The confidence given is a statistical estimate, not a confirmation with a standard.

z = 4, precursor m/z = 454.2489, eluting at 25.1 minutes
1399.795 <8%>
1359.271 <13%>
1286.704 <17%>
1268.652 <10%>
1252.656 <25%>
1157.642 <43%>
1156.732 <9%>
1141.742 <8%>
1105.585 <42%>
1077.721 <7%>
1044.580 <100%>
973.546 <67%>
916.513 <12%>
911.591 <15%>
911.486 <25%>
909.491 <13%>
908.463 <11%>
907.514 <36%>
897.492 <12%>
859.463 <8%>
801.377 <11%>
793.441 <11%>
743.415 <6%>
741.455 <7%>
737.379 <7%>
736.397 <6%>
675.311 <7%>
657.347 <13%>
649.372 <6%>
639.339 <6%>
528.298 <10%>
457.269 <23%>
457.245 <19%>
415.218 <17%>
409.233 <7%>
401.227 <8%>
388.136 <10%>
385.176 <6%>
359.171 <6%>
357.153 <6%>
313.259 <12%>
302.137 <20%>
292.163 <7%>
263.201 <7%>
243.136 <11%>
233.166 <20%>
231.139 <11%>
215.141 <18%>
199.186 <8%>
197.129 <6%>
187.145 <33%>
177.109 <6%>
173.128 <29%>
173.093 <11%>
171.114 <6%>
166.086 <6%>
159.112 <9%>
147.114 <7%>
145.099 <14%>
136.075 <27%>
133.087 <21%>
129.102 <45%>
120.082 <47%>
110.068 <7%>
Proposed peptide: TAEILELAGNAARDNKK (secure, 99%)
Formula: C76H132N24O27 | Calculated mass: 1812.9694 Da | Precursor mass error: -1.6 ppm | Explained intensity: 38% | Cleavages seen: 9 of 16 | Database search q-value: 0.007 | Measured neutral mass: 1812.966 Da
Assigned peaks: 129.102 y1-18 | 145.099 a2 | 147.114 y1 | 173.093 b2 | 302.137 b3 | 415.218 b4 | 528.298 b5 | 639.339 b6-18 | 657.347 b6 | 916.513 y8 | 973.546 y9 | 1044.580 y10 | 1157.642 y11 | 1268.652 y12-18 | 1286.704 y12 | 1399.795 y13

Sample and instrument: The sample is from Ictidomys tridecemlineatus. The peptides were analyzed without enzymatic digestion. The peptides were measured on Xevo G2-S QTof.